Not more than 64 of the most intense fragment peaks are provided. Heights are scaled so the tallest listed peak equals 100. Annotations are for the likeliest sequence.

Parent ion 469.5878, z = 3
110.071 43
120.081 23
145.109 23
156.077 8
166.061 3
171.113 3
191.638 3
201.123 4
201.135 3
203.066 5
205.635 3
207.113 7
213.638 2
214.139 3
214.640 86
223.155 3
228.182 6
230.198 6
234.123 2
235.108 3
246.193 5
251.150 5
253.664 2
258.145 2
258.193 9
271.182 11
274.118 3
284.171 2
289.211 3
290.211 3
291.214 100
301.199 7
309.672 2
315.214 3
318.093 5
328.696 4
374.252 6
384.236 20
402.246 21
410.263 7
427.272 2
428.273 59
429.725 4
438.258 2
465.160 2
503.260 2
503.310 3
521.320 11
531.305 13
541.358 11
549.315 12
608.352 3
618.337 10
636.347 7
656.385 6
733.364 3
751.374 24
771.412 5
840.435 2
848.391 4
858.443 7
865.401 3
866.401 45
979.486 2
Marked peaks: 291.214 [y1] | 428.273 [y2] | 214.640 [y2^2+] | 541.358 [y3] | 271.182 [y3^2+] | 656.385 [y4] | 328.696 [y4^2+] | 771.412 [y5] | 858.443 [y6] | 429.725 [y6^2+] | 503.260 [y7^2+] | 258.193 [b1] | 315.214 [b2] | 402.246 [b3] | 549.315 [b4] | 636.347 [b5] | 751.374 [b6] | 866.401 [b7] | 979.486 [b8] | 410.263 [y2-H2O] | 840.435 [y6-H2O] | 384.236 [b3-H2O] | 531.305 [b4-H2O] | 618.337 [b5-H2O] | 733.364 [b6-H2O] | 848.391 [b7-H2O] | 230.198 [a1] | 374.252 [a3] | 521.320 [a4] | 608.352 [a5] | 203.066 [SD internal] | 207.113 [SF-CO internal] | 223.155 [LH-CO internal] | 235.108 [SF internal] | 251.150 [LH internal] | 318.093 [SDD internal] | 465.160 [FSDD internal] | 110.071 [imm. H] | 120.081 [imm. F] | 145.109 [cleaved tag]
Plausible peptides:
1. [iTRAQ4plex]-LGSFSDDLHK[iTRAQ4plex] (99%)
PTMs: an iTRAQ 4-plex tag on the N-terminus and an iTRAQ 4-plex tag on K10
Molecular formula: C57[13C]6H99N15[15N]2O19
Calculated mass: 1405.7445 Da
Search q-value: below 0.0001
From protein: Ciliary microtubule associated protein 1A (Cimap1a, Q920N1)
Residues: 169-178
Neutral mass: 1405.742 Da

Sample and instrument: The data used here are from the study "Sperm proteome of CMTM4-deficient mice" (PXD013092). Source organism: Mus musculus. Sample conditions: material: sperm; itraq mix: Cmtm4 knockout and wild type. Proteolysis: trypsin. Measured on Q Exactive.